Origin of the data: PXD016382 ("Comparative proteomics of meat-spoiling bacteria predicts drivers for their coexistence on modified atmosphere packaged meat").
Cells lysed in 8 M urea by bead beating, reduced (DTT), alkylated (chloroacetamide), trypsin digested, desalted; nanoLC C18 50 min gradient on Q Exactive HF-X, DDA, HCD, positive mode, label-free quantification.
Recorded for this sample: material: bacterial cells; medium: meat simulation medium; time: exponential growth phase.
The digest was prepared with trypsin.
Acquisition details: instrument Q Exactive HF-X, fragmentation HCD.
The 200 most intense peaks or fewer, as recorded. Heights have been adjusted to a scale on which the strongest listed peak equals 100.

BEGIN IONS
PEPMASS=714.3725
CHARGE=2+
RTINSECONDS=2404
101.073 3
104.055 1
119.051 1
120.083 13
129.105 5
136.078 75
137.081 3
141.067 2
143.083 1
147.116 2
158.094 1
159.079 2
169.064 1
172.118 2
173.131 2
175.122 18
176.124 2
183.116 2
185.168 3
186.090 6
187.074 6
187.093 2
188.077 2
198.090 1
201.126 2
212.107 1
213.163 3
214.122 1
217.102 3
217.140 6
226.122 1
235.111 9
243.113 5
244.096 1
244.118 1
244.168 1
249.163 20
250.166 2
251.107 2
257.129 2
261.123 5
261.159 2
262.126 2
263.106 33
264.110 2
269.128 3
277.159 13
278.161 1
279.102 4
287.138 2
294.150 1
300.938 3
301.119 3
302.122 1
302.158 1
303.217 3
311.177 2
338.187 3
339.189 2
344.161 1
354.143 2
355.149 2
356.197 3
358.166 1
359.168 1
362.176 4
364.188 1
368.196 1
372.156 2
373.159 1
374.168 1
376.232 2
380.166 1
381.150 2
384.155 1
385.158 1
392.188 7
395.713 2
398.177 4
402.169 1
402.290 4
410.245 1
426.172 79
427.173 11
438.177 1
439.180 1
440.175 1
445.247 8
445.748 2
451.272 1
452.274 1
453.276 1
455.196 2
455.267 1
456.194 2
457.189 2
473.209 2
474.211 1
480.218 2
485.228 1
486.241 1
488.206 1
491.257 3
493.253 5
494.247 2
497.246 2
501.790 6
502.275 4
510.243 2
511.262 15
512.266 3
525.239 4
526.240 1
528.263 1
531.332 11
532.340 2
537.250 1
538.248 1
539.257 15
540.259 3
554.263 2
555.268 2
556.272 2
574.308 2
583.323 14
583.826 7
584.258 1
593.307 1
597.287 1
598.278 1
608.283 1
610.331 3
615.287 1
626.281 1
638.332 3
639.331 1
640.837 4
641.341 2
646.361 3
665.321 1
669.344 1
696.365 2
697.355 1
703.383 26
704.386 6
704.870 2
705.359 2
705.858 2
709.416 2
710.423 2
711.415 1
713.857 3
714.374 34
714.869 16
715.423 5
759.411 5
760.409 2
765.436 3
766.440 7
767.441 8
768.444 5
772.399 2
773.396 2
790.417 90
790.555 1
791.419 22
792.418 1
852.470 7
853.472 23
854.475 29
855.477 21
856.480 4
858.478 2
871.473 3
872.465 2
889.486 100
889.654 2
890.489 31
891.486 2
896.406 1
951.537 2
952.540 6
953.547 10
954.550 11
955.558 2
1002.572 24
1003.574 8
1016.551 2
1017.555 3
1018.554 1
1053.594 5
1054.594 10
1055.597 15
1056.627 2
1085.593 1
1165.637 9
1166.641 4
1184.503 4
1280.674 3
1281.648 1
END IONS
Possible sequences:
#1 FDYIVSGDEVKR, 99%
Modifications: none | Chemical formula: C64H98N16O21 | Calculated mass: 1426.7092 Da | Share of listed intensity explained: 67% | Backbone bonds with an ion: 11 of 11 | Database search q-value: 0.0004 | Precursor neutral mass: 1426.730 Da | Residues the ladder does not order: none
Explained peaks:
- imm(F), 120.083
- imm(Y), 136.078
- imm(Y) iso1, 137.081
- y1-NH3, 158.094
- y1, 175.122
- y1 iso1, 176.124
- internal-IV-CO, 185.168
- internal-IV, 213.163
- a2, 235.111
- internal-YI-CO, 249.163
- internal-YI-CO iso1, 250.166
- internal-DY-CO, 251.107
- b2, 263.106
- b2 iso1, 264.110
- internal-YI, 277.159
- internal-YI iso1, 278.161
- internal-DY, 279.102
- y2, 303.217
- internal-DYI, 392.188
- y7 2+, 395.713
- a3, 398.177
- y3, 402.290
- b3, 426.172
- b3 iso1, 427.173
- y8 2+, 445.247
- y8 2+ iso1, 445.748
- internal-DYIV, 491.257
- y9 2+, 501.790
- a4, 511.262
- a4 iso1, 512.266
- y4, 531.332
- y4 iso1, 532.340
- b4, 539.257
- b4 iso1, 540.259
- y10 2+, 583.323
- y10 2+ iso1, 583.826
- a5, 610.331
- b5, 638.332
- b5 iso1, 639.331
- y11 2+, 640.837
- y11 2+ iso1, 641.341
- y5, 646.361
- y6, 703.383
- y6 iso1, 704.386
- precursor 2+, 714.374
- precursor 2+ iso1, 714.869
- y7-H2O, 772.399
- y7-NH3, 773.396
- y7, 790.417
- y7 iso1, 791.419
- y7 iso2, 792.418
- y8-H2O, 871.473
- y8-NH3, 872.465
- y8, 889.486
- y8 iso1, 890.489
- y8 iso2, 891.486
- y9, 1002.572
- y9 iso1, 1003.574
- y10, 1165.637
- y10 iso1, 1166.641
- y11, 1280.674